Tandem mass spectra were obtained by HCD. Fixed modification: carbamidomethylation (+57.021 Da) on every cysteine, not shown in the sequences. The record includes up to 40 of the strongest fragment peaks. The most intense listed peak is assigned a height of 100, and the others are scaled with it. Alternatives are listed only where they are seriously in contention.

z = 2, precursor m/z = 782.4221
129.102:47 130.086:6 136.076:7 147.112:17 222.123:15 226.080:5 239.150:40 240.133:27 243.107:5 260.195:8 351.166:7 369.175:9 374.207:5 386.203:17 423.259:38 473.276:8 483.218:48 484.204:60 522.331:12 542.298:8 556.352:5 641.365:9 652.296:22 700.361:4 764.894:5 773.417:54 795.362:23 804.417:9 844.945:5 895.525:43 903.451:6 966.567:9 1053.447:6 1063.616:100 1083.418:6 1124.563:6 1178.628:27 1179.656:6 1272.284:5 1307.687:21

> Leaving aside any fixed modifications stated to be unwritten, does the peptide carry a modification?
No reportable modification.

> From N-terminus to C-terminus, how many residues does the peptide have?
The peptide has 13 residues.

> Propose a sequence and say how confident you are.
QKEDPAPYLVYLK
Reliability: 0.99

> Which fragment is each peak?
129.102: y_1-H2O
130.086: y_1-NH3
136.076: imm. Y
147.112: y_1
239.150: b_2-H2O
240.133: b_2-NH3
260.195: y_2
369.175: b_3-NH3
374.207: int PYL
386.203: b_3
423.259: y_3
473.276: int PYLV
483.218: b_4-H2O
484.204: b_4-NH3
522.331: y_4
542.298: int PAPYL
641.365: int PAPYLV
652.296: b_6-NH3
700.361: b_12-H2O++
773.417: prec-H2O++
895.525: y_7
966.567: y_8
1063.616: y_9
1124.563: b_10-NH3
1178.628: y_10
1307.687: y_11

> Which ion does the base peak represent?
The ion y_9 accounts for m/z 1063.616: the last 9 residues (PAPYLVYLK), charge 1+.